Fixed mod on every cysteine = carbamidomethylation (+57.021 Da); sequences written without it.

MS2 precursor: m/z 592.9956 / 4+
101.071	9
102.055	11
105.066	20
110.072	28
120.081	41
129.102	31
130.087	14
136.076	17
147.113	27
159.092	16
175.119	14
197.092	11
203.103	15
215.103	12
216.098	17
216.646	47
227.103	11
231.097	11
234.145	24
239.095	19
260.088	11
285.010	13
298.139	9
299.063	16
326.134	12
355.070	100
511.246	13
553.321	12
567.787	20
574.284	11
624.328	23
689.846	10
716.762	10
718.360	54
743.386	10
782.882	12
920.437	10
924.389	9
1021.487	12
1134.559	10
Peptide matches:
1. SQLESHSDQNMHQAEEWFK, carrying a calcium ion in place of two protons (+37.947 Da) at an undetermined site	40%
Neutral mass: 2367.953 Da
Explained peaks:
| m/z | ion |
|---|---|
| 147.113 | y1 |
| 216.098 | b2 |
| 716.762 | b12^2 |
| 129.102 | y1-H2O |
| 130.087 | y1-NH3 |
| 101.071 | Imm-Q |
| 102.055 | Imm-E |
| 110.072 | Imm-H |
| 120.081 | Imm-F |
| 159.092 | Imm-W |

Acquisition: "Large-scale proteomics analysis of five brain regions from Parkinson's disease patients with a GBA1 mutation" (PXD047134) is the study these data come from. Organism(s): Homo sapiens. For digestion, trypsin was used. Run on Q Exactive HF, fragmented with HCD.